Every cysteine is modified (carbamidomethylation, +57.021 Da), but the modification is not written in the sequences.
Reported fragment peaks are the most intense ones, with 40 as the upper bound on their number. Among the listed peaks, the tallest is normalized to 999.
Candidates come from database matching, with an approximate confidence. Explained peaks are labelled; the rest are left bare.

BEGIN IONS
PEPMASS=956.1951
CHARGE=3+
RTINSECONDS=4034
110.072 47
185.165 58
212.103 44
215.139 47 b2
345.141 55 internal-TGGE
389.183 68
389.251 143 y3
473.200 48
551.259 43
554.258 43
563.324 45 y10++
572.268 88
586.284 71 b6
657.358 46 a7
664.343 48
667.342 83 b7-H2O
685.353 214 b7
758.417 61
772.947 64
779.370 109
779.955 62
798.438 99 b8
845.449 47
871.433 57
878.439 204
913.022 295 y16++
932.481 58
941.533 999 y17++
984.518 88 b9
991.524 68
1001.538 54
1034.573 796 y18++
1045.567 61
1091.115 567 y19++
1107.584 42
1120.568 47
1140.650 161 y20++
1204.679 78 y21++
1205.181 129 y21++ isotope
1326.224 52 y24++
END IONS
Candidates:
1. ITGGEQVLWGPITQIFPTVRPADLTR at M+1	90%
PTMs: none
Chemical formula: C131H209N35O37
Protein: Melanoma-associated antigen 11 (MAGEA11, P43364)
Residues: 83-108
Species: Homo sapiens
Order not shown by the fragments: I1-T2, G3-E5, P11-F16, P17-D23, L24-R26

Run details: This one is from Homo sapiens. Sample conditions: strain: U2OS; material: cells; extract: SUMO-modified peptides enriched; method: Q Exactive HF, fractionated; fraction: fraction 6. Proteins were cut into peptides with trypsin. The fragments were produced by HCD.